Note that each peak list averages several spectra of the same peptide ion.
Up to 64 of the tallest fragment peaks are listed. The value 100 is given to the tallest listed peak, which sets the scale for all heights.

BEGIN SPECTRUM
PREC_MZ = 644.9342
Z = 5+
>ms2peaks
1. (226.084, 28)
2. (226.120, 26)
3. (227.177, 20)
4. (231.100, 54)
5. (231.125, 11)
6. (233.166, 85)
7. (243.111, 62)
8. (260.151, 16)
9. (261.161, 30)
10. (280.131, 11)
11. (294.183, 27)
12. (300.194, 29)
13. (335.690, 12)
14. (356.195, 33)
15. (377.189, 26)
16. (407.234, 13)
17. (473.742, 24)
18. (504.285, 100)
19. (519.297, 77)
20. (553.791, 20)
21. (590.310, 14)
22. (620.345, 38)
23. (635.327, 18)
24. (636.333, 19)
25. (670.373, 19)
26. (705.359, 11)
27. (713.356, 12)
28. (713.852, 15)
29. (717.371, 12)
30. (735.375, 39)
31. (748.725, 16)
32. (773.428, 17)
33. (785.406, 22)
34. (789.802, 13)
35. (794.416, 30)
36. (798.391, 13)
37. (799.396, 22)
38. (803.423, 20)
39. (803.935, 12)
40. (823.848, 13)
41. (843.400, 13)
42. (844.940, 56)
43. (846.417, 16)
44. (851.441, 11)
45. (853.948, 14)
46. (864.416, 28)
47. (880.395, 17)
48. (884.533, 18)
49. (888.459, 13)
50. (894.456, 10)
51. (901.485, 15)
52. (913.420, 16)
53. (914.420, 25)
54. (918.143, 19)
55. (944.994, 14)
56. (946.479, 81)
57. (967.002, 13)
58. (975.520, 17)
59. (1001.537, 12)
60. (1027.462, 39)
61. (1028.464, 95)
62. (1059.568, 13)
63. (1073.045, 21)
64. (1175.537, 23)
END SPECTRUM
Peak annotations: b2-NH3 = 226.084, b2 = 243.111, y4++ = 260.151, y2 = 294.183, b3 = 356.195, y4 = 519.297, y5 = 620.345, b12-NH3++ = 636.333, y6 = 735.375, b21+++ = 748.725, y14-H2O++ = 785.406, y14++ = 794.416, y15++ = 844.940, y23+++ = 851.441, y7 = 864.416, y24+++ = 894.456, y16++ = 901.485, y25+++ = 918.143, y17++ = 967.002, b10-NH3 = 1059.568, y19++ = 1073.045
Shortlist:
1. NQLLAEAAKHPDMLTSVRPNGLEDTPQFK	secure
Modifications: none
Matched intensity: 35%
Cleavages seen: 16 of 28
Protein match: Multidrug efflux pump subunit AcrB (acrB, P31224)
Protein positions: 700-728

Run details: Taxonomy: Escherichia coli. Fragmentation method: HCD.